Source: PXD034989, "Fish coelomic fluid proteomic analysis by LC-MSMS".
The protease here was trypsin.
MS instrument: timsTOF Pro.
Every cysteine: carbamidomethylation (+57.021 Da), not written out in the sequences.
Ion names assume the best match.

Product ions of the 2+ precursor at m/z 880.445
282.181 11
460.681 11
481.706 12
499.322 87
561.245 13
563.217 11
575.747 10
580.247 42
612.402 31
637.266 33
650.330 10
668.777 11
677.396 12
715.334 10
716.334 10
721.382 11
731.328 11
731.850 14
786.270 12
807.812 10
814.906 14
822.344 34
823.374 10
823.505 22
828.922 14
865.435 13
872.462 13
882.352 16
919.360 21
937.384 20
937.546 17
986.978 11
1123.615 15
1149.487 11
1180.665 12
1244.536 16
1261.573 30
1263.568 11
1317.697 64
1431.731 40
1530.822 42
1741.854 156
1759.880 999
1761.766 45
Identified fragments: 499.322 -> y5, 612.402 -> y6, 823.505 -> y8, 937.546 -> y9, 1123.615 -> y10, 1180.665 -> y11, 1317.697 -> y12, 1431.731 -> y13, 1530.822 -> y14, 580.247 -> b5, 637.266 -> b6, 937.384 -> b8, 1261.573 -> b11, 715.334 -> b13++, 814.906 -> y15-NH3++, 563.217 -> b5-NH3, 460.681 -> b8-NH3++, 1244.536 -> b11-NH3, 1759.880 -> p, 282.181 -> IPA internal
Sequence: NDVNHGWNPNIPAIAK (prob. 0.99)
Modified residues: none; Elemental formula: C78H118N24O23; Theoretical neutral mass: 1758.8802 Da; Cleavages seen: 10 of 15; Protein match: Multiple inositol polyphosphate phosphatase 1 (LOC116055165, A0A8C9ZC02); Measured neutral mass: 1758.875 Da; Order taken from the database: N1-D2, P9-N10, P12-A13, I14-K16